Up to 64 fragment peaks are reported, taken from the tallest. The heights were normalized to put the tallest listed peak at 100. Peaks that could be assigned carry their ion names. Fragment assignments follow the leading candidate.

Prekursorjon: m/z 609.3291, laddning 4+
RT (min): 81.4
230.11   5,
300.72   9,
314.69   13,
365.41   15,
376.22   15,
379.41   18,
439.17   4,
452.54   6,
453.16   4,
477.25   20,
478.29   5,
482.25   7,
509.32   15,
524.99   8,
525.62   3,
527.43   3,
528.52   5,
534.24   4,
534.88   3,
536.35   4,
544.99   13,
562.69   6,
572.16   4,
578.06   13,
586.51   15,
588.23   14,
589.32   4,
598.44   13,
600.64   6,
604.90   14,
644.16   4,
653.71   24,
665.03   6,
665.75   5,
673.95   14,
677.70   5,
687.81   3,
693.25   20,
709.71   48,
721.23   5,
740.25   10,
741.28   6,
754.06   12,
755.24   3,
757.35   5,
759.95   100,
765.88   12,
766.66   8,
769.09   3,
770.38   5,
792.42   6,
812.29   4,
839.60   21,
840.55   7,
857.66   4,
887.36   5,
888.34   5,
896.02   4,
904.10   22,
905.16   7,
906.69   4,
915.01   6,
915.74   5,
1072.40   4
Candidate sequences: no reliable match

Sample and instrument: This one is from Homo sapiens. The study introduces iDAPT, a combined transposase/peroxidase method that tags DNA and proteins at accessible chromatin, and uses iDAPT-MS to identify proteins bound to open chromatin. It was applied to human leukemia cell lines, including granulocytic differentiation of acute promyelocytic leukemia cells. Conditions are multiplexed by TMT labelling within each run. Sample conditions: material: nuclear lysate; extract: streptavidin enrichment of biotin-tagged chromatin proteins. Digestion enzyme: trypsin. Acquisition details: instrument LTQ Orbitrap, fragmentation CID. Expect fragment mass errors of up to 0.5 m/z.